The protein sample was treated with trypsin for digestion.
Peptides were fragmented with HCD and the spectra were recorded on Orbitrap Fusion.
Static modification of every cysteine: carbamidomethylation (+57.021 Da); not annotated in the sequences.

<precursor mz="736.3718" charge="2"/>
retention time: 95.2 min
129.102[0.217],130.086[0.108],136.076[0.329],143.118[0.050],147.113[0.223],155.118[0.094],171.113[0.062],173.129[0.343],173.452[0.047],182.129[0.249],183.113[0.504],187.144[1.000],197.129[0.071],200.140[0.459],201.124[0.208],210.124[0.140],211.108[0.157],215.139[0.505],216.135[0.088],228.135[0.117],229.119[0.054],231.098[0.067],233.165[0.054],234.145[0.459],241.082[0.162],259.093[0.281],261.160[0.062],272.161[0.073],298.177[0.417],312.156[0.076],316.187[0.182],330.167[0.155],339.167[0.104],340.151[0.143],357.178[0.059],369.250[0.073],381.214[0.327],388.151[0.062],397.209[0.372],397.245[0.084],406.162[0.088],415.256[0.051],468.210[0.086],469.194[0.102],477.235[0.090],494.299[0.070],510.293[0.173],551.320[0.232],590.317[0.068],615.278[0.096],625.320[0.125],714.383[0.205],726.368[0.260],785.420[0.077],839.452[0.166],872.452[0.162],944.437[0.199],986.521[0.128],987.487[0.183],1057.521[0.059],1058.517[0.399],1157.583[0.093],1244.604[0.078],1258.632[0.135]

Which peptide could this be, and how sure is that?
{"QVEEFLTDIYSK": "99%"}

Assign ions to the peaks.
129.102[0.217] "y(1)-H2O",130.086[0.108] "y(1)-NH3",136.076[0.329] "Y immonium",143.118[0.050] "unassigned",147.113[0.223] "y(1)",155.118[0.094] "unassigned",171.113[0.062] "unassigned",173.129[0.343] "unassigned",173.452[0.047] "unassigned",182.129[0.249] "unassigned",183.113[0.504] "unassigned",187.144[1.000] "internal LT-CO",197.129[0.071] "internal LT-H2O",200.140[0.459] "a(2)",201.124[0.208] "internal VE-CO",210.124[0.140] "b(2)-H2O",211.108[0.157] "b(2)-NH3",215.139[0.505] "internal LT",216.135[0.088] "y(2)-H2O",228.135[0.117] "b(2)",229.119[0.054] "internal VE",231.098[0.067] "internal EE-CO",233.165[0.054] "internal FL-CO",234.145[0.459] "y(2)",241.082[0.162] "internal EE-H2O",259.093[0.281] "internal EE",261.160[0.062] "internal FL",272.161[0.073] "unassigned",298.177[0.417] "unassigned",312.156[0.076] "internal LTD-H2O",316.187[0.182] "unassigned",330.167[0.155] "internal LTD",339.167[0.104] "b(3)-H2O",340.151[0.143] "b(3)-NH3",357.178[0.059] "b(3)",369.250[0.073] "unassigned",381.214[0.327] "unassigned",388.151[0.062] "internal EEF-H2O",397.209[0.372] "y(3)",397.245[0.084] "unassigned",406.162[0.088] "internal EEF",415.256[0.051] "unassigned",468.210[0.086] "b(4)-H2O",469.194[0.102] "b(4)-NH3",477.235[0.090] "internal FLTD",494.299[0.070] "unassigned",510.293[0.173] "y(4)",551.320[0.232] "unassigned",590.317[0.068] "unassigned",615.278[0.096] "b(5)-H2O",625.320[0.125] "y(5)",714.383[0.205] "unassigned",726.368[0.260] "y(6)",785.420[0.077] "unassigned",839.452[0.166] "y(7)",872.452[0.162] "unassigned",944.437[0.199] "b(8)-H2O",986.521[0.128] "y(8)",987.487[0.183] "unassigned",1057.521[0.059] "b(9)-H2O",1058.517[0.399] "unassigned",1157.583[0.093] "unassigned",1244.604[0.078] "y(10)",1258.632[0.135] "unassigned"